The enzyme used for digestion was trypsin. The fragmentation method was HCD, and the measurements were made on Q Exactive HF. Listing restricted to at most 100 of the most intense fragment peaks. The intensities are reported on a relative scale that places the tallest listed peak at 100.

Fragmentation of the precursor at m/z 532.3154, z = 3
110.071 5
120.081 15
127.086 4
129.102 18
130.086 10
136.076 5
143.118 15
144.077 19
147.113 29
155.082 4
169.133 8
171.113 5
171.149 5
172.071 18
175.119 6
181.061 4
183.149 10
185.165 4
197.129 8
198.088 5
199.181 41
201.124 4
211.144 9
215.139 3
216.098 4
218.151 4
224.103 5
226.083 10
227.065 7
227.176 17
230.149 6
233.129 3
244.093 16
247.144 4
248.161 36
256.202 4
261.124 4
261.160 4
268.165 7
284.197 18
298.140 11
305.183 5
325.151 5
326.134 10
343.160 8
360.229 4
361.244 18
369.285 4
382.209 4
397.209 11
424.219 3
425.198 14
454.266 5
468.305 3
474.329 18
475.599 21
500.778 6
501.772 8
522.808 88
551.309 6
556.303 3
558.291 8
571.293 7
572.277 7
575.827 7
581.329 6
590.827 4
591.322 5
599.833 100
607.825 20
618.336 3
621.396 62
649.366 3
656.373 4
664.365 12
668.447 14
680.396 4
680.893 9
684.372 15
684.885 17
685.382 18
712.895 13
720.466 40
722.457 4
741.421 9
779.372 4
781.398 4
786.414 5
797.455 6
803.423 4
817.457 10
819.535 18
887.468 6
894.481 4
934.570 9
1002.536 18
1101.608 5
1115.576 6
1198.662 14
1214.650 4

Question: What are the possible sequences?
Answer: ILGLPVGQHVYLSAK
Reliability: firm, 99%

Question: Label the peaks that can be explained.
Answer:
- 599.833: y11++
- 199.181: a2
- 147.113: y1
- 284.197: b3
- 685.382: y13++ 13C
- 1002.536: y9
- 129.102: y1-H2O
- 227.176: b2
- 684.885: y13++
- 1198.662: y11
- 130.086: y1-NH3
- 817.457: y7
- 741.421: y14++
- 501.772: y9++
- 268.165: int GLP
- 581.329: y5
- 551.309: y10++
- 110.071: imm. H
- 591.322: y11-NH3++
- 305.183: y3
- 136.076: imm. Y
- 1101.608: y10
- 590.827: y11-H2O++
- 680.396: y6
- 656.373: y12++
- 256.202: a3
- 201.124: y2-NH3
- 382.209: int PVGQ
- 218.151: y2
- 618.336: int PVGQHV

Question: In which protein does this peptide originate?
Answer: cytochrome-b5 reductase (LOC118314980, A0A8D3CEF9), residues 149 to 163 (shared; other genes: 1).